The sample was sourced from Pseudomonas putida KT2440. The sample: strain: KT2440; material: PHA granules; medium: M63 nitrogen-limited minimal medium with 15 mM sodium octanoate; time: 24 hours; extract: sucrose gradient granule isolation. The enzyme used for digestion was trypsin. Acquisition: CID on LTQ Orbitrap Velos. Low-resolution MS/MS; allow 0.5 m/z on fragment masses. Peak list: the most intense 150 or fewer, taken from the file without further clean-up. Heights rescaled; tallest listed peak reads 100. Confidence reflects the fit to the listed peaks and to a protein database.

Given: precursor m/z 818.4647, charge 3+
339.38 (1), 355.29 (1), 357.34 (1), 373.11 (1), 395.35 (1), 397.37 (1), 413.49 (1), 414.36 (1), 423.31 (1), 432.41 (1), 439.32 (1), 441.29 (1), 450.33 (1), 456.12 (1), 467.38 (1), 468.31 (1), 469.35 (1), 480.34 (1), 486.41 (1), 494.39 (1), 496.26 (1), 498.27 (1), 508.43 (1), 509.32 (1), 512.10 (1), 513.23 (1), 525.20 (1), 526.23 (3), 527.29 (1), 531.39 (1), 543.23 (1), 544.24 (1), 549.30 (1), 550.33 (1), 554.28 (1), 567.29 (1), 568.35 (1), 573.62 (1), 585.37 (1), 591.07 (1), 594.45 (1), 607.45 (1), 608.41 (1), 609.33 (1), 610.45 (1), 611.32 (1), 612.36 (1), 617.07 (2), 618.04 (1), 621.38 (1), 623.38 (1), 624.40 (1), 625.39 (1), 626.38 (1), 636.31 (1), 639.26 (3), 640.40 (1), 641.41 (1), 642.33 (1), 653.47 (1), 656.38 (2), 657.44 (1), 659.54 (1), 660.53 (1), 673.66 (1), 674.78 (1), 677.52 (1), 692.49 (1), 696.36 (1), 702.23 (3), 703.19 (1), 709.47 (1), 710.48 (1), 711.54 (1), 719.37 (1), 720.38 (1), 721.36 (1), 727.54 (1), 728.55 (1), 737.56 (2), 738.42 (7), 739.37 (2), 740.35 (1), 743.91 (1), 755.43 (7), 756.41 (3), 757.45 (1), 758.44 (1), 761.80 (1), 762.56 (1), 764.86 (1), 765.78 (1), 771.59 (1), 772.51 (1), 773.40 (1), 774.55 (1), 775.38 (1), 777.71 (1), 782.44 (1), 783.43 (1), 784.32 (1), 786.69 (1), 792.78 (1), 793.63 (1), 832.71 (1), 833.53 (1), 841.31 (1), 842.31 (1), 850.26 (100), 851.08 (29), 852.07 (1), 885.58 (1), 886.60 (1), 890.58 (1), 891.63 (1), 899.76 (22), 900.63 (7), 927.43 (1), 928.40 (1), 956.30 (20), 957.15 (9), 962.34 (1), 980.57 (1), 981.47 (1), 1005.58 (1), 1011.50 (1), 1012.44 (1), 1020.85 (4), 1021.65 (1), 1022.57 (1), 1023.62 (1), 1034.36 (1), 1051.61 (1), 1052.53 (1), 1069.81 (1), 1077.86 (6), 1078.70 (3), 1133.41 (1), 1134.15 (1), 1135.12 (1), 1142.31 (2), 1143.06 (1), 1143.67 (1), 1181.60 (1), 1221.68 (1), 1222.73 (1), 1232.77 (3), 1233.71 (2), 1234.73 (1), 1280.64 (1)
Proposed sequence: GIENELVPQAGLPLHLIQVSGLR
Chance of being right: 0.99
Mods: none | Molecular formula: C110H185N31O32 | Cleavages seen: 7 of 22 | Species: Pseudomonas putida
Peak assignments:
- y11, 1232.77
- y11++, 617.07
- y13++, 702.23
- y16++, 850.26
- y17++, 899.76
- y18++, 956.30
- y19++, 1020.85
- y20++, 1077.86
- b7, 755.43
- b6-NH3, 639.26
- b7-NH3, 738.42
- b6-NH3 13C, 640.40
- b7-NH3 13C, 739.37
- b7 13C, 756.41
- y11 13C, 1233.71